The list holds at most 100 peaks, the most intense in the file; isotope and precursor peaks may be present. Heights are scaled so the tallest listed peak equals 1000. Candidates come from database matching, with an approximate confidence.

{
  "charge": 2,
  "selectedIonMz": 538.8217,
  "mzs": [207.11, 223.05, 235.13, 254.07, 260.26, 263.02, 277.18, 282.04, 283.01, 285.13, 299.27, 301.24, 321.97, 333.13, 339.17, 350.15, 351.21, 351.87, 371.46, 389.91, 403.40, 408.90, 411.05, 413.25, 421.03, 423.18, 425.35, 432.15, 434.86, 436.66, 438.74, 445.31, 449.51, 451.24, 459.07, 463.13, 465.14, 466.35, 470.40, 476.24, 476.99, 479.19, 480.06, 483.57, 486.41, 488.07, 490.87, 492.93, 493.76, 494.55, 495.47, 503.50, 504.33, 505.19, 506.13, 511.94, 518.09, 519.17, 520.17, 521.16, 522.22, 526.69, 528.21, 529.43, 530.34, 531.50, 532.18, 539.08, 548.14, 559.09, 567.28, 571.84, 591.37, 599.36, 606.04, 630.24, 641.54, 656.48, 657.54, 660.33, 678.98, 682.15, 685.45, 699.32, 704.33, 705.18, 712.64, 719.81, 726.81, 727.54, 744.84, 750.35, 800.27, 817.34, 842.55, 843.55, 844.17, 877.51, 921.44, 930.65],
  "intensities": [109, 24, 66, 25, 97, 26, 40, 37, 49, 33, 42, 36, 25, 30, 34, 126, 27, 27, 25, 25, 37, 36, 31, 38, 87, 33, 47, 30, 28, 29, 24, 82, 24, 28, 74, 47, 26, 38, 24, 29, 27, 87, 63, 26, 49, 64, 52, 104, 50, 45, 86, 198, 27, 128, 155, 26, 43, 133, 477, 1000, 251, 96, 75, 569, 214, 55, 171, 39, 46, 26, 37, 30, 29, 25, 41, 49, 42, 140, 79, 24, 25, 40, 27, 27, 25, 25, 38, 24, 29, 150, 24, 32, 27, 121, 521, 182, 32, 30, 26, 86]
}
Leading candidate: AYDAGLLIIK - 0.99
Theoretical neutral mass: 1075.6277 Da
Precursor error: +1.0 ppm
Bond coverage: 8 of 9
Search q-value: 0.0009
Neutral mass: 1075.629 Da
Order not fixed by the main ion series: G5-L6
Fragment ions: 260.26 (y(2)); 486.41 (y(4)); 656.48 (y(6)); 727.54 (y(7)); 842.55 (y(8)); 503.50 (y(9)++); 235.13 (b(2)); 350.15 (b(3)); 591.37 (b(6)); 704.33 (b(7)); 817.34 (b(8)); 930.65 (b(9)); 207.11 (a(2)); 529.43 (p-H2O++); 351.21 (b(3) isotope); 657.54 (y(6) isotope); 843.55 (y(8) isotope)

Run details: Sampled organism(s): Ceratopteris richardii. Sample details: run type: fraction series; material: frond extract; extract: native extract, size exclusion chromatography. Enzyme: trypsin. Which instrument? Orbitrap Fusion. Fragment tolerance: 0.5 m/z.